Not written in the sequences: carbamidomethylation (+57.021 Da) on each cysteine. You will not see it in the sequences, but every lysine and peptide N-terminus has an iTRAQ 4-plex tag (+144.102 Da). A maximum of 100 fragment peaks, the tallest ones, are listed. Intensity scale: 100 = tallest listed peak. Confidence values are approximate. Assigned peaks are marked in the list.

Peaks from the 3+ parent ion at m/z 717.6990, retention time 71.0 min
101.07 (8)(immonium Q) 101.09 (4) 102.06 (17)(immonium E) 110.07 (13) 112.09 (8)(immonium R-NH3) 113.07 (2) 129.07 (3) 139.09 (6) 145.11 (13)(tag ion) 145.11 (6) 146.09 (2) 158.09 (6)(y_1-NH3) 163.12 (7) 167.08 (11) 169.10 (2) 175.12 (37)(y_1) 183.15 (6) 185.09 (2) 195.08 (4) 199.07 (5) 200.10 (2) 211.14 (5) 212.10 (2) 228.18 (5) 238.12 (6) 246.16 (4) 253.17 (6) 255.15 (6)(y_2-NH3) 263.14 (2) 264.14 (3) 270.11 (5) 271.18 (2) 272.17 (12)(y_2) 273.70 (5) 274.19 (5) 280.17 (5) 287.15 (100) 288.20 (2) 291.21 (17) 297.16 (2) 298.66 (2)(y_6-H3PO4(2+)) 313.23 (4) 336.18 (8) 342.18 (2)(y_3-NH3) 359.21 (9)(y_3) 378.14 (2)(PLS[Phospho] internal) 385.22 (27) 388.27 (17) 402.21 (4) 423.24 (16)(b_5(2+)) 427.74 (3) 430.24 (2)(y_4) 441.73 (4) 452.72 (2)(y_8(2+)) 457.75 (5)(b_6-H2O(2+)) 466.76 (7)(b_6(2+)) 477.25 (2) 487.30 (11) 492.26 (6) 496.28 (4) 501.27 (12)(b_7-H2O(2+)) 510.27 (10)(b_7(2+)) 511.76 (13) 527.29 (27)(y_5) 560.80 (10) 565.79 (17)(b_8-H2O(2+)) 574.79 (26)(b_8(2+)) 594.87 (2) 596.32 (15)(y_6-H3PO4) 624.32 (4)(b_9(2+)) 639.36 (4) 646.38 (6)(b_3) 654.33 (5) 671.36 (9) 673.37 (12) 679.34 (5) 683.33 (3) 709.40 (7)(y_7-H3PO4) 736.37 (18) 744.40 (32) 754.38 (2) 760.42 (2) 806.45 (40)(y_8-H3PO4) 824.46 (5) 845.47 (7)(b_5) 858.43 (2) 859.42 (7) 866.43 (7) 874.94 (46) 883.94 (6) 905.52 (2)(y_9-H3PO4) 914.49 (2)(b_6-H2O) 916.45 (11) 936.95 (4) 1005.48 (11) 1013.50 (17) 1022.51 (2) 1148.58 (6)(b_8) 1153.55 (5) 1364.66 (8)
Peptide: DNKAQSSEVPLS[Phospho]PASPR, very high
Calculated monoisotopic mass: 2150.0612 Da
Cleavages seen: 11 of 16
Protein match: Serine/threonine-protein kinase WNK3 (Wnk3, Q80XP9)
Location: 1539-1555
Order not fixed by the main ion series: D1-K3, A4-Q5, P10-S12

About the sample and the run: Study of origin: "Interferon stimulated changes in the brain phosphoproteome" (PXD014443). Derived from Mus musculus. Conditions of this sample: material: primary astrocytes; extract: singly phosphorylated peptides; fraction: 2. The sample was digested using trypsin. For these measurements the instrument was Q Exactive.